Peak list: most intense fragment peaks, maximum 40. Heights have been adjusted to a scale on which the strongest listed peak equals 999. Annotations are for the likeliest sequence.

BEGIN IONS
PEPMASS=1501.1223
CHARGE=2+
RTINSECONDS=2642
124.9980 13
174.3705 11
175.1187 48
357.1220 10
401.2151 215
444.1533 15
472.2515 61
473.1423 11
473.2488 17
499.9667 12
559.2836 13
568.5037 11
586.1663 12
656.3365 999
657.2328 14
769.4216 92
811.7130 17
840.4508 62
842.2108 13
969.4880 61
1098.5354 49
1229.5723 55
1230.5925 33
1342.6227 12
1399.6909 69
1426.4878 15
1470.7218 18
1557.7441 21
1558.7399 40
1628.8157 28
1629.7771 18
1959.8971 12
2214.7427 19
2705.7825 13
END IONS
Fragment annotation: 175.1187 y1 | 401.2151 y3 | 472.2515 y4 | 559.2836 y5 | 656.3365 y6 | 769.4216 y7 | 840.4508 y8 | 969.4880 y9 | 1098.5354 y10 | 1229.5723 y11 | 1399.6909 y13 | 1470.7218 y14 | 1557.7441 y15 | 1628.8157 y16 | 357.1220 b4-H2O | 444.1533 b5-H2O | 1558.7399 y15 M+1
Putative IDs:
1) EGGMSC[+57.0215]SC[+57.0215]SSGSGEASAGLMEEALPSAPER - 0.90
Modified residues: carbamidomethylation on C6 and carbamidomethylation on C8; Elemental formula: C116H189N35O50S4; Monoisotopic mass: 3000.2205 Da; Precursor error: +3.2 ppm; Matched intensity: 88%; Bonds covered: 14 of 29

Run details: The sample originates from Homo sapiens. The proteins were cleaved with trypsin. These are HCD spectra.